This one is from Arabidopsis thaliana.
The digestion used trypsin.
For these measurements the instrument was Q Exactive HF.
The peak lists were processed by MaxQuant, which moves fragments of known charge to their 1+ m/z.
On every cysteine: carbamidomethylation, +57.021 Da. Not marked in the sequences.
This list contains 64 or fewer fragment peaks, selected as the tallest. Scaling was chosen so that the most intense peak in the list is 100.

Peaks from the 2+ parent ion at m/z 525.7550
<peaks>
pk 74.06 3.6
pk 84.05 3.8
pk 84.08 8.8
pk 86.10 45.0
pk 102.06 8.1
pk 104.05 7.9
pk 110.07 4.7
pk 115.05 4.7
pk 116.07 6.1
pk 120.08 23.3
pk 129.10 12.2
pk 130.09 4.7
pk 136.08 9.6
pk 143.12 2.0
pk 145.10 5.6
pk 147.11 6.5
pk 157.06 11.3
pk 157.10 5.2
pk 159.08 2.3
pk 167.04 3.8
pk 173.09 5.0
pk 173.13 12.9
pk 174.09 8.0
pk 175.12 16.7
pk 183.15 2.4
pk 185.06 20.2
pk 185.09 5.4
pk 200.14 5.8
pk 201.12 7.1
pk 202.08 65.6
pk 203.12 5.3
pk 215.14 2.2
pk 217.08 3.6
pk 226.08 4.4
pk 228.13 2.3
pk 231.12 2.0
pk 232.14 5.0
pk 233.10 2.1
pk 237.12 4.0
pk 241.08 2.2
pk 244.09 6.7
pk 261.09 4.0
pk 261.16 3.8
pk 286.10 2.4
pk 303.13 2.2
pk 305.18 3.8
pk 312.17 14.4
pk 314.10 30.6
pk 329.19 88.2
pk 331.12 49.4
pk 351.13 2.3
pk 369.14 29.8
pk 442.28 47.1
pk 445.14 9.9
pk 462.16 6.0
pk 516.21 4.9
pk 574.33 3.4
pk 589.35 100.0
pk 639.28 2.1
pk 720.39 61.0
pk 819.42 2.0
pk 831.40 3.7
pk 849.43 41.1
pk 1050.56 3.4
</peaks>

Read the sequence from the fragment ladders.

Taking the precursor at m/z 525.7550 with its charge of 2+, we get a neutral mass of 1049.495 Da.

Starting from water plus a proton (19.018), the y series reads from the C-terminus:
y1 175.12: +156.10 = R
y2 232.14: +57.02 = G
y3 329.19: +97.05 = P
y4 442.28: +113.09 = L/I
y5 589.35: +147.07 = F
y6 720.39: +131.04 = M
y7 849.43: +129.04 = E
Subtracting the last y ion from MH+: 201.07 = perhaps N + S (order unknown)

The b series is read from the N-terminus and starts from a proton (1.007):
b2 202.08: +201.07 = perhaps N + S (order unknown)
b3 331.12: +129.04 = E
b4 462.16: +131.04 = M

What the steps support is [201.07 Da]EMFLPGR; they leave the rest open. L = Leu or Ile.

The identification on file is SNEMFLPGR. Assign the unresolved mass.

The gap of 201.07 is SN, calculated 201.075.
Calculated mass 1049.496 Da; observed 1049.495 Da.

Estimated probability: 0.99
Labelled peaks: 84.05 Imm-E-H2O, 86.10 Imm-L/I, 102.06 Imm-E, 104.05 Imm-M, 120.08 Imm-F, 174.09 a2+, 175.12 y1+, 185.06 b2-NH3+, 202.08 b2+, 226.08 int NE-H2O, 232.14 y2+, 233.10 int EM-CO, 244.09 int NE, 261.09 int EM, 261.16 int FL, 303.13 a3+, 312.17 y3-NH3+, 314.10 b3-NH3+, 329.19 y3+, 331.12 b3+, 442.28 y4+, 445.14 b4-NH3+, 462.16 b4+, 589.35 y5+, 720.39 y6+, 849.43 y7+